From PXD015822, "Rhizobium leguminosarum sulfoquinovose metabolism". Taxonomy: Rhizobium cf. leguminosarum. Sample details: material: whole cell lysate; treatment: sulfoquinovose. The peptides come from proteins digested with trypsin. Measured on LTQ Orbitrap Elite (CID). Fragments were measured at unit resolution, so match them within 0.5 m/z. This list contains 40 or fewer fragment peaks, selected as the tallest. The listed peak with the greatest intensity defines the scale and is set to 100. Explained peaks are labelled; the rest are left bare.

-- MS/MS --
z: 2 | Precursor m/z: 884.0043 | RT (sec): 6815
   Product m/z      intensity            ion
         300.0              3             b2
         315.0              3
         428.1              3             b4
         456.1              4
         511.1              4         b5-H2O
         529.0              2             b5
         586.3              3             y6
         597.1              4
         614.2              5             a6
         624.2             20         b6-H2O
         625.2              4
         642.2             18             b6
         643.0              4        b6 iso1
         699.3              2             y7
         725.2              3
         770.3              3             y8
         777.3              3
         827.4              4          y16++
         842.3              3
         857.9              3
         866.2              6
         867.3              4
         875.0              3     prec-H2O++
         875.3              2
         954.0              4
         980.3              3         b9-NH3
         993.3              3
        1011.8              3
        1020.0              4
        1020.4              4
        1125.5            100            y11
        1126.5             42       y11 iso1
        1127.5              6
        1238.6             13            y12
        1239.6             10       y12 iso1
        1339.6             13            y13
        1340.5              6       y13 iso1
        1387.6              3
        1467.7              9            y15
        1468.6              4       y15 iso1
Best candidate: LWGATLPEEALAALALK
Confidence: confident
Calculated mass: 1765.9978 Da | Precursor mass error: -2.1 ppm | Backbone bonds with an ion: 8 of 16